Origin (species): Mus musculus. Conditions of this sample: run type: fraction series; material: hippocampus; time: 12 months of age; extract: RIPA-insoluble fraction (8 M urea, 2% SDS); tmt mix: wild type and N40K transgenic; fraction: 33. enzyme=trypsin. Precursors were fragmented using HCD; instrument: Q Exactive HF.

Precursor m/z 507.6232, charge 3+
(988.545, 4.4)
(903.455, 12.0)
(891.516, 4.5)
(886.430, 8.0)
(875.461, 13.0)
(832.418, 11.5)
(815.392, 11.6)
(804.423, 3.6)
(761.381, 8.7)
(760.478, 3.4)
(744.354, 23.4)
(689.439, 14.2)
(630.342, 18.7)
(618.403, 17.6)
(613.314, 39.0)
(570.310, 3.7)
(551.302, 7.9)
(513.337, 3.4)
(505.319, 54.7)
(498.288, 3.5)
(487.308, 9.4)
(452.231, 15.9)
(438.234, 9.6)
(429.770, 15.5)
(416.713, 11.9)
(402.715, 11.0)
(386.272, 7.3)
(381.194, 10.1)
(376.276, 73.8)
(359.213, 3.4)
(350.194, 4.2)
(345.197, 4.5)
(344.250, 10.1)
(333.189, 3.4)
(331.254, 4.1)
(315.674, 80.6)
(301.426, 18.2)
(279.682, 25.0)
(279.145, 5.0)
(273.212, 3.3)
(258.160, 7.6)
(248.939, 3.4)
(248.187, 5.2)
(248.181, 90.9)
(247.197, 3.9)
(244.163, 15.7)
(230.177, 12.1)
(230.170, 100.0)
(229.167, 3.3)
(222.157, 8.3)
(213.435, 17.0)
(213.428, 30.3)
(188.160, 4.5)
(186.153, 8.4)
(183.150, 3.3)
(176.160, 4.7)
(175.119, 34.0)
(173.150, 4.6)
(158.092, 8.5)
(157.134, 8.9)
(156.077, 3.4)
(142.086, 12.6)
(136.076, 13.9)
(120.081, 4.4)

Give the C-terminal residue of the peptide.
Residue: lysine (K).

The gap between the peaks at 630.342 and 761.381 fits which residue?
The residue matching the gap of 131.039 is methionine (M), residue mass 131.040.

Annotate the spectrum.
- intact tag, 230.170
- b2²⁺, 258.160
- b3²⁺, 315.674
- y1, 376.276
- b4²⁺, 381.194
- b1, 386.272
- b5²⁺, 416.713
- b6²⁺, 452.231
- y2-H2O, 487.308
- b2-NH3, 498.288
- y2, 505.319
- b3-NH3, 613.314
- y3, 618.403
- b3, 630.342
- y4, 689.439
- b4-NH3, 744.354
- y5, 760.478
- b4, 761.381
- a5, 804.423
- b5-NH3, 815.392
- b5, 832.418
- a6, 875.461
- b6-NH3, 886.430
- y6, 891.516
- b6, 903.455

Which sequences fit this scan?
(tmt)-REDMAALEK(tmt)
Probability: 99%

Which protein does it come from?
Tubulin alpha-1A chain (Tuba1a, P68369), residues 422 to 430 (other genes whose proteins hold it: 3).

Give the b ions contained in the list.
b1, b2, b3, b4, b5 and b6.

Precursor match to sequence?
The calculated m/z is 507.6217, so the error is +2.9 ppm.

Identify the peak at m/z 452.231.
The ion at m/z 452.231 is b6²⁺, corresponding to the first 6 residues (REDMAA), charge 2+.